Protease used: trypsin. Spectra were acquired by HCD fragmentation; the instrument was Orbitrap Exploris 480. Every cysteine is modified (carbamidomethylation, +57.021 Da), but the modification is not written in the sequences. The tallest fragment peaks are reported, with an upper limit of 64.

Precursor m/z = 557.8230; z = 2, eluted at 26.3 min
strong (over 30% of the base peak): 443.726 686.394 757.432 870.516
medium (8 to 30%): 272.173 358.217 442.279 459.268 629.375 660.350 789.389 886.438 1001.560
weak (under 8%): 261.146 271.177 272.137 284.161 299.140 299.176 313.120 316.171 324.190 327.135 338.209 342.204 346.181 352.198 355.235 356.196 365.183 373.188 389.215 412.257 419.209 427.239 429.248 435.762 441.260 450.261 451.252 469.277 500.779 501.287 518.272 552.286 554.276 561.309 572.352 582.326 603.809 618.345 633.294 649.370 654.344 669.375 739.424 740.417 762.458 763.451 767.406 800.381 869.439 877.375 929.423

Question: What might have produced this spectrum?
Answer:
#1 IMIAGGLGNIR | very likely, 90%
#2 IMLAGGIGNIR | long shot, 5%
Leucine and isoleucine cannot be told apart here.

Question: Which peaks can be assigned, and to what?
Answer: y2-NH3 at 271.177 | int MIA at 316.171 | b3 at 358.217 | b4 at 429.248 | y9^2 at 435.762 | y4-H2O at 441.260 | y4 at 459.268 | y10^2 at 501.287 | y5 at 572.352 | y6 at 629.375 | y7-NH3 at 669.375 | y7 at 686.394 | y8 at 757.432 | y9 at 870.516 | y10 at 1001.560

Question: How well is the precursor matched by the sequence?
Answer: Against the calculated m/z of 557.8237, the error is -1.3 ppm.

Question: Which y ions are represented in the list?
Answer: y4, y5, y6, y7, y8, y9 and y10.

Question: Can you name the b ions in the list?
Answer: b3 and b4.